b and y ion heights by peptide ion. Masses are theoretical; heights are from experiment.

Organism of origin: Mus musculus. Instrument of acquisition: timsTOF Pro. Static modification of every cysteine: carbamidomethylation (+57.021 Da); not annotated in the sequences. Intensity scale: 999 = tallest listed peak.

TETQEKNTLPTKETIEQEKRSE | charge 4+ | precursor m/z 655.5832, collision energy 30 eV
* 787.905 -> 999 (y13 2+),
* 932.432 -> 271 (b8),
* 466.720 -> 209 (b8 2+),
* 739.378 -> 175 (y12 2+),
* 776.390 -> 166 (y6),
* 519.289 -> 164 (y4),
* 905.432 -> 139 (y7),
* 831.384 -> 112 (b7),
* 688.854 -> 111 (y11 2+),
* 624.807 -> 106 (y10 2+),
* 453.220 -> 104 (y7 2+),
* 1080.561 -> 92 (y18 2+),
* 922.468 -> 91 (b16 2+),
* 416.196 -> 89 (b7 2+),
* 648.331 -> 86 (y5),
* 388.698 -> 84 (y6 2+),
* 1045.516 -> 80 (b9),
* 560.286 -> 75 (y9 2+),
* 391.194 -> 74 (y3),
* 589.246 -> 72 (b5),
* 523.262 -> 63 (b9 2+),
* 460.204 -> 61 (b4),
* 332.145 -> 59 (b3),
* 750.881 -> 59 (b13 2+),
* 324.669 -> 54 (y5 2+),
* 686.359 -> 54 (b12 2+),
* 801.404 -> 54 (b14 2+),
* 1016.039 -> 50 (y17 2+),
* 509.762 -> 46 (y8 2+),
* 717.341 -> 46 (b6),
* 857.947 -> 44 (b15 2+),
* 622.312 -> 42 (b11 2+),
* 1018.516 -> 36 (y8),
* 894.971 -> 33 (y15 2+),
* 844.447 -> 32 (y14 2+),
* 1051.018 -> 31 (b18 2+),
* 986.497 -> 29 (b17 2+),
* 951.992 -> 26 (y16 2+),
* 571.788 -> 20 (b10 2+)

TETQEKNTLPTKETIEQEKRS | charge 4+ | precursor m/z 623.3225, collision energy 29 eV
* 723.383 -> 999 (y12 2+),
* 624.333 -> 687 (y10 2+),
* 523.262 -> 451 (b9 2+),
* 674.857 -> 437 (y11 2+),
* 560.286 -> 278 (y9 2+),
* 830.449 -> 278 (y14 2+),
* 416.196 -> 270 (b7 2+),
* 466.720 -> 232 (b8 2+),
* 647.347 -> 232 (y5),
* 801.404 -> 222 (b14 2+),
* 831.384 -> 222 (b7),
* 990.521 -> 222 (y8),
* 932.432 -> 212 (b8),
* 332.145 -> 205 (b3),
* 390.246 -> 205 (y3),
* 589.246 -> 184 (b5),
* 519.289 -> 177 (y4),
* 460.204 -> 173 (b4),
* 951.518 -> 170 (y16 2+),
* 779.925 -> 156 (y13 2+),
* 922.468 -> 156 (b16 2+),
* 889.474 -> 149 (y7),
* 717.341 -> 146 (b6),
* 857.947 -> 142 (b15 2+),
* 1045.516 -> 128 (b9),
* 887.471 -> 76 (y15 2+),
* 776.390 -> 73 (y6)

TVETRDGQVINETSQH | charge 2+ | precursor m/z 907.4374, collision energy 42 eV
* 828.385 -> 999 (y7),
* 472.215 -> 883 (y4),
* 715.301 -> 779 (y6),
* 601.258 -> 755 (y5),
* 986.490 -> 662 (b9),
* 587.315 -> 593 (b5),
* 371.167 -> 581 (y3),
* 1099.574 -> 511 (b10),
* 702.342 -> 488 (b6),
* 887.422 -> 383 (b8),
* 927.453 -> 151 (y8)

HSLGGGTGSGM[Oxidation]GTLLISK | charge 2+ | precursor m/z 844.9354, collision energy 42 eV
* 338.182 -> 999 (b3),
* 347.229 -> 950 (y3),
* 667.316 -> 702 (b8),
* 610.294 -> 653 (b7),
* 573.397 -> 643 (y5),
* 754.348 -> 633 (b9),
* 460.313 -> 623 (y4),
* 811.369 -> 623 (b10),
* 1015.426 -> 554 (b12),
* 395.204 -> 425 (b4),
* 731.466 -> 386 (y7),
* 452.225 -> 317 (b5),
* 509.247 -> 317 (b6),
* 1079.577 -> 247 (y11),
* 935.523 -> 237 (y9),
* 958.405 -> 198 (b11),
* 674.445 -> 119 (y6)

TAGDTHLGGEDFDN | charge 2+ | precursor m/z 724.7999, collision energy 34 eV
* 1104.459 -> 999 (y10),
* 753.353 -> 921 (b8),
* 810.374 -> 765 (b9),
* 1054.444 -> 765 (b11),
* 510.183 -> 749 (y4),
* 345.140 -> 671 (b4),
* 395.156 -> 671 (y3),
* 939.417 -> 578 (b10),
* 866.353 -> 562 (y8),
* 583.247 -> 531 (b6),
* 696.247 -> 312 (y6),
* 696.331 -> 140 (b7)

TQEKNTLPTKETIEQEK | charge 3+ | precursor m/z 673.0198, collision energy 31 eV
* 502.767 -> 999 (y8 2+),
* 807.423 -> 903 (b14 2+),
* 601.294 -> 874 (b5),
* 456.743 -> 836 (b8 2+),
* 438.719 -> 797 (y7 2+),
* 404.214 -> 768 (y3),
* 601.817 -> 768 (y10 2+),
* 658.359 -> 711 (y11 2+),
* 686.359 -> 663 (b12 2+),
* 359.156 -> 624 (b3),
* 1004.526 -> 624 (y8),
* 646.341 -> 605 (y5),
* 871.452 -> 577 (b15 2+),
* 408.217 -> 557 (b7 2+),
* 742.901 -> 547 (b13 2+),
* 533.257 -> 519 (y4),
* 351.674 -> 509 (b6 2+),
* 747.388 -> 509 (y6),
* 635.836 -> 500 (b11 2+),
* 958.502 -> 480 (y16 2+),
* 829.952 -> 461 (y14 2+),
* 876.431 -> 461 (y7),
* 765.904 -> 442 (y13 2+),
* 708.883 -> 413 (y12 2+),
* 815.426 -> 403 (b7),
* 1013.526 -> 288 (b9),
* 912.479 -> 230 (b8),
* 894.473 -> 192 (y15 2+),
* 702.342 -> 96 (b6)